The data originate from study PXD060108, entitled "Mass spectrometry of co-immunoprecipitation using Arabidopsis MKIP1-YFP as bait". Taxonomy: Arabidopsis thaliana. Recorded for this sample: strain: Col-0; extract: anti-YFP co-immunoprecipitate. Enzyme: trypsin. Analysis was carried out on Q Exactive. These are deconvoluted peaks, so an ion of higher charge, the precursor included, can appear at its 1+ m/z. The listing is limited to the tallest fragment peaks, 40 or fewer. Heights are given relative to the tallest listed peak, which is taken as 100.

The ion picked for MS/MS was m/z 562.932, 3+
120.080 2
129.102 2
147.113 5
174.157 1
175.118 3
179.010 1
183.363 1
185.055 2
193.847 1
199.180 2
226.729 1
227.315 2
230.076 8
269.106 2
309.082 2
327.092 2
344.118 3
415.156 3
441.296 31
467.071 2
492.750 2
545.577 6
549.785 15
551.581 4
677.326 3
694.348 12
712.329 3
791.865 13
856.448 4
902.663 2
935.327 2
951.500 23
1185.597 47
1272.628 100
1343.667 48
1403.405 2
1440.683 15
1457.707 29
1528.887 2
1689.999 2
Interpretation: DNNASSFTRPTSSFR
P(correct): 0.99
Close rivals: nothing close
Mods: none
Bonds covered: 8 of 14
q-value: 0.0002
Residues whose order the peaks leave open: D1-N2, T8-R9, P10-F14
Peak assignments:
120.080 2 immonium F
129.102 2 unknown
147.113 5 unknown
174.157 1 unknown
175.118 3 y1
179.010 1 unknown
183.363 1 unknown
185.055 2 unknown
193.847 1 unknown
199.180 2 unknown
226.729 1 unknown
227.315 2 unknown
230.076 8 b2
269.106 2 unknown
309.082 2 unknown
327.092 2 b3-NH3
344.118 3 b3
415.156 3 b4
441.296 31 unknown
467.071 2 unknown
492.750 2 unknown
545.577 6 unknown
549.785 15 y9²⁺
551.581 4 unknown
677.326 3 y6-NH3
694.348 12 y6
712.329 3 unknown
791.865 13 unknown
856.448 4 unknown
902.663 2 unknown
935.327 2 unknown
951.500 23 y8
1185.597 47 y10
1272.628 100 y11
1343.667 48 y12
1403.405 2 unknown
1440.683 15 y13-NH3
1457.707 29 y13
1528.887 2 unknown
1689.999 2 unknown